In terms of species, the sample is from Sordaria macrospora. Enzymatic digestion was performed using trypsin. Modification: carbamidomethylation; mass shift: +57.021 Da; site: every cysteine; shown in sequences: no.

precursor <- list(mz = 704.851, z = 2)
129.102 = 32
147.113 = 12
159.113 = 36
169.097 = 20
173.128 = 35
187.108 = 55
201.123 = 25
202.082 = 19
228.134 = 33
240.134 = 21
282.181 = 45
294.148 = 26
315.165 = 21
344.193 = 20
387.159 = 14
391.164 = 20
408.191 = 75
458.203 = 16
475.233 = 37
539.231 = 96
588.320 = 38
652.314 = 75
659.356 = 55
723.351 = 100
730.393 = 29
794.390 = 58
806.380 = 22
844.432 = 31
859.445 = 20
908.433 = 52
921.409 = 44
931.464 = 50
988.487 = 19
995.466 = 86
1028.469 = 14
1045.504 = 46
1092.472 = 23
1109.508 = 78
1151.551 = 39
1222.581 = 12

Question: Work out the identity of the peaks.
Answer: y1+ +K (147.113), y2+ +M(ox) (294.148), y3+ +N (408.191), y4+ +M (539.231), y5+ +L (652.314), y6+ +A (723.351), y7+ +A (794.390), y8+ +N (908.433), y9+ +S (995.466), y10+ +N (1109.508), y11+ +L (1222.581), b2+ +VS (187.108), y1-H2O+ (129.102), y3-CH4SO+ (344.193), y3-NH3+ (391.164), y4-CH4SO+ (475.233), y5-CH4SO+ (588.320), y6-CH4SO+ (659.356), y7-CH4SO+ (730.393), y8-CH4SO+ (844.432), y9-CH4SO+ (931.464), y10-CH4SO+ (1045.504), y10-NH3+ (1092.472), b2-H2O+ (169.097), b3-H2O+ (282.181), a2+ (159.113), internal-SL-CO (173.128), internal-SL (201.123), internal-NS (202.082), internal-LN (228.134), internal-SLN (315.165), internal-NSNA (387.159)

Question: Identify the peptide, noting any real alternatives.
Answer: VSLNSNAALMNM(ox)K
Confidence: very strong
Next best: -